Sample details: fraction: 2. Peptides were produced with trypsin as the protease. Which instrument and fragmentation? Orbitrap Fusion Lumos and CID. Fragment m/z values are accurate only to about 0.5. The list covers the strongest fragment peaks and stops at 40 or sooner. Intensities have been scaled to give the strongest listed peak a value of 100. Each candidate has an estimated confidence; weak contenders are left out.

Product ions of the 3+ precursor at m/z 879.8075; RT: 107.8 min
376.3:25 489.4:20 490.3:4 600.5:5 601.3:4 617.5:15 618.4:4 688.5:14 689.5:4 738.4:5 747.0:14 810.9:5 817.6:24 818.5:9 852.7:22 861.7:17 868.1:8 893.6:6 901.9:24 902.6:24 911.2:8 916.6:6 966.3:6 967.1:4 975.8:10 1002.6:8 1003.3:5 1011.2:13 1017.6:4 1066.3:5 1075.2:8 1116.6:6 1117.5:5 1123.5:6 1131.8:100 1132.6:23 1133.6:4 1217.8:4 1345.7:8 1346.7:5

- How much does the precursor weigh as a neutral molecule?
  The neutral mass is 2636.401 Da, from (m/z − 1.00728) × 3.

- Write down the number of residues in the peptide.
  19 residues.

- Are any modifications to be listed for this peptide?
  Yes, the peptide has a TMT 6/10/11-plex tag on the N-terminus and a TMT 6/10/11-plex tag on K19.

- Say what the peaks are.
  y1 +K[+229.1629]	376.3
y2 +L	489.4
y3 +Q	617.5
y4 +A	688.5
y5 +E	817.6
y6 +V	916.6
y7 +T	1017.6
b8	1116.6
b9 +T	1217.8
b10 +Q	1345.7
b11++ +F	747.0
b12++ +Q	810.9
b13++ +T	861.7
b14++ +V	911.2
b16++ +EA	1011.2
b18++ +QL	1131.8
b13-H2O++	852.7
b14-H2O++	901.9
y15++ or b15++	975.8
y2 13C	490.3
y3 13C	618.4
y4 13C	689.5
y5 13C	818.5
b8 13C	1117.5
b10 13C	1346.7

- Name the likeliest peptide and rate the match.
  [+229.1629]-LEESSNNLTQFQTVEAQLK[+229.1629] (high, 99%)

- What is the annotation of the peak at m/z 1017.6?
  m/z 1017.6 = y7; the last 7 residues (TVEAQLK), charge 1+.

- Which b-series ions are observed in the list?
  b8, b9, b10, b11, b12, b13, b14, b16 and b18.

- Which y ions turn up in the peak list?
  y1, y2, y3, y4, y5, y6 and y7.

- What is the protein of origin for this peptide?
  Dystonin (DST, Q03001), residues 4620 to 4638.